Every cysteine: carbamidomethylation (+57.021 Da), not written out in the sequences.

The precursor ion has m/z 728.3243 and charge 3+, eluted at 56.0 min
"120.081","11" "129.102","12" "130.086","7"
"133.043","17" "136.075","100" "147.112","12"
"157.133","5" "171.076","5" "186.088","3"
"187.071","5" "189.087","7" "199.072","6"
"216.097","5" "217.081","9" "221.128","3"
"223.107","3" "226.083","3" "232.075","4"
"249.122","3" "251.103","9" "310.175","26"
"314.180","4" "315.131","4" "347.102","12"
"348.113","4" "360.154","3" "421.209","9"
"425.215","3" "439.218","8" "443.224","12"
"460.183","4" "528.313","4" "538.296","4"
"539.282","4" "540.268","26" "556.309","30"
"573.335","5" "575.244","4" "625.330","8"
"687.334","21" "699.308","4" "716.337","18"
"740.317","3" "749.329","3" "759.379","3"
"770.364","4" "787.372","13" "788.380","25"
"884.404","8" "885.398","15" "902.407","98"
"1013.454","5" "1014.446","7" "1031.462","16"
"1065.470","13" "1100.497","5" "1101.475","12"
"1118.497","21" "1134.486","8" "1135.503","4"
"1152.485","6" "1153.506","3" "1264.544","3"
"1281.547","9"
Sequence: KGQELCADYSENTFTEYK
Conf.: confident, 99%
PTMs: only the fixed ones | Share of listed intensity explained: 91% | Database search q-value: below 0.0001
Ions assigned: 147.112 -> y1+, 310.175 -> y2+, 439.218 -> y3+, 540.268 -> y4+, 687.334 -> y5+, 788.380 -> y6+, 1031.462 -> y8+, 1118.497 -> y9+, 314.180 -> b3+, 443.224 -> b4+, 556.309 -> b5+, 716.337 -> b6+, 787.372 -> b7+, 902.407 -> b8+, 1065.470 -> b9+, 1152.485 -> b10+, 1281.547 -> b11+, 129.102 -> y1-H2O+, 130.086 -> y1-NH3+, 421.209 -> y3-H2O+, 885.398 -> y7-NH3+, 1013.454 -> y8-H2O+, 1014.446 -> y8-NH3+, 1100.497 -> y9-H2O+, 1101.475 -> y9-NH3+, 1264.544 -> y10-NH3+, 425.215 -> b4-H2O+, 538.296 -> b5-H2O+, 539.282 -> b5-NH3+, 699.308 -> b6-NH3+, 1134.486 -> b10-H2O+, 528.313 -> a5+, 759.379 -> a7+, 186.088 -> int. GQ, 187.071 -> int. AD, 189.087 -> int. SE-CO, 199.072 -> int. SE-H2O, 216.097 -> int. NT, 217.081 -> int. SE, 221.128 -> int. TF-CO, 223.107 -> int. YS-CO, 232.075 -> int. CA, 249.122 -> int. TF, 251.103 -> int. YS, 315.131 -> int. GQE, 347.102 -> int. CAD, 460.183 -> int. LCAD, 120.081 -> immonium F, 133.043 -> immonium C(cam), 136.075 -> immonium Y

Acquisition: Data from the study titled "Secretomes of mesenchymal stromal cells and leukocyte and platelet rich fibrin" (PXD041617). organism=Homo sapiens. Sample conditions: material: L-PRF conditioned medium; extract: conditioned medium, 3 kDa ultrafiltration. Proteins were proteolysed with trypsin. The mass spectrometer used was LTQ Orbitrap Elite, with HCD as the fragmentation method.